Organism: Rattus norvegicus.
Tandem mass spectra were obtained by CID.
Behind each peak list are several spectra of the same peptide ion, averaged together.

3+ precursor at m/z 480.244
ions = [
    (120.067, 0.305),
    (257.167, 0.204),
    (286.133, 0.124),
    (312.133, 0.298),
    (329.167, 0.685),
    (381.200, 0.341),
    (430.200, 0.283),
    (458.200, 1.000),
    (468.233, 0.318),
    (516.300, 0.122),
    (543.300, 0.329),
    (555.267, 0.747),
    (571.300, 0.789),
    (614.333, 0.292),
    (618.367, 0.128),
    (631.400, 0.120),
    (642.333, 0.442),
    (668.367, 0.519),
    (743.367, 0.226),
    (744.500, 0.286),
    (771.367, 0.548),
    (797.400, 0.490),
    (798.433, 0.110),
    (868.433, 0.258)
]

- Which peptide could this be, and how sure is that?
  RGDELAELSSSFK, probability 99%

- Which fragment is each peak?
  y3 = 381.200 | y4 = 468.233 | y5 = 555.267 | y6 = 668.367 | y7 = 797.400 | y8 = 868.433 | b3 = 329.167 | b4 = 458.200 | b5 = 571.300 | b6 = 642.333 | b7 = 771.367 | b3-NH3 = 312.133 | a4 = 430.200 | a6 = 614.333 | a7 = 743.367

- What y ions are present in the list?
  y3, y4, y5, y6, y7 and y8.

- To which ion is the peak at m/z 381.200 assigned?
  At m/z 381.200 the ion is y3, which denotes the last 3 residues (SFK), charge 1+.

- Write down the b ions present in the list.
  b3, b4, b5, b6 and b7.